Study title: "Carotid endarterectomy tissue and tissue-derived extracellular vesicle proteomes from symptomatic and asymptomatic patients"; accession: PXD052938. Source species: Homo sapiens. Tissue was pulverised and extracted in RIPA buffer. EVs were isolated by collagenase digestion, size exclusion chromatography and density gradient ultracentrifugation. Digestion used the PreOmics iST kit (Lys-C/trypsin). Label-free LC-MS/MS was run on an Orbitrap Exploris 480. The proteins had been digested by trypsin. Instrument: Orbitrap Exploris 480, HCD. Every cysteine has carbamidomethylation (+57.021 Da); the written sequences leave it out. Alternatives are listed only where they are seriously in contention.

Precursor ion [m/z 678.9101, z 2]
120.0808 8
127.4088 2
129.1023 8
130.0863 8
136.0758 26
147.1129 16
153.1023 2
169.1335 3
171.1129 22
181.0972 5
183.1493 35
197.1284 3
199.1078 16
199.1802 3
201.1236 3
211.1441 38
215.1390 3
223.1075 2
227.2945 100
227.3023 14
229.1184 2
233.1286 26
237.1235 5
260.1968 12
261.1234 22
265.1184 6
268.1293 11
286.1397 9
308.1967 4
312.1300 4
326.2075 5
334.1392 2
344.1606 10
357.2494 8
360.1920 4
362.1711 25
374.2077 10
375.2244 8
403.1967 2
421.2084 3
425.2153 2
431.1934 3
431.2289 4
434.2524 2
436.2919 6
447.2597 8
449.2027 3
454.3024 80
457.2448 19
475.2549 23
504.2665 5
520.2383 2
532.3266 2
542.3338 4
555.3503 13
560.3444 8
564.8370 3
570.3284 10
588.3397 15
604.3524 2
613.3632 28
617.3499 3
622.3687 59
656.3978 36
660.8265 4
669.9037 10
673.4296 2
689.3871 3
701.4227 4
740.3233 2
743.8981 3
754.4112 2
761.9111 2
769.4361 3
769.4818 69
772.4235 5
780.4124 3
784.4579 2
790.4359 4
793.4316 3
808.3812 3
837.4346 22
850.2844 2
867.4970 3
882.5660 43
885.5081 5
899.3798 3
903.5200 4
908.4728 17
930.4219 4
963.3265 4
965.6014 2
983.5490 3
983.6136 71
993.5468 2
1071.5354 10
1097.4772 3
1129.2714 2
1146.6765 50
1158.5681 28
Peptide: LPYTIITTPPLK 0.99
Mods: none | Elemental formula: C66H109N13O17 | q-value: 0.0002 | Protein match: Apolipoprotein B-100 (APOB, P04114) | Residues: 3137-3148 | Taxon: Homo sapiens | Stretches of unproven order: none
Peak assignments: y1 at 147.1129, y2 at 260.1968, y3 at 357.2494, y4 at 454.3024, y5 at 555.3503, y6 at 656.3978, y7 at 769.4818, y8 at 882.5660, y9 at 983.6136, y10 at 1146.6765, y11++ at 622.3687, b2 at 211.1441, b3 at 374.2077, b4 at 475.2549, b5 at 588.3397, b6 at 701.4227, b8 at 903.5200, y1-H2O at 129.1023, y1-NH3 at 130.0863, y4-H2O at 436.2919, y9-H2O at 965.6014, y10-H2O++ at 564.8370, y11-H2O++ at 613.3632, b4-H2O at 457.2448, b5-H2O at 570.3284, b7-H2O at 784.4579, b8-H2O at 885.5081, a2 at 183.1493, a4 at 447.2597, a5 at 560.3444, a6 at 673.4296, precursor-H2O++ at 669.9037, TP-CO internal at 171.1129, TP-H2O internal at 181.0972, TI-H2O internal at 197.1284, TP internal at 199.1078, TI internal at 215.1390, PY-CO internal at 233.1286, YT-CO internal at 237.1235, PY internal at 261.1234, YT internal at 265.1184, PPL internal at 308.1967, PYT-H2O internal at 344.1606, PYT internal at 362.1711, PYTIIT internal at 689.3871, imm Y at 136.0758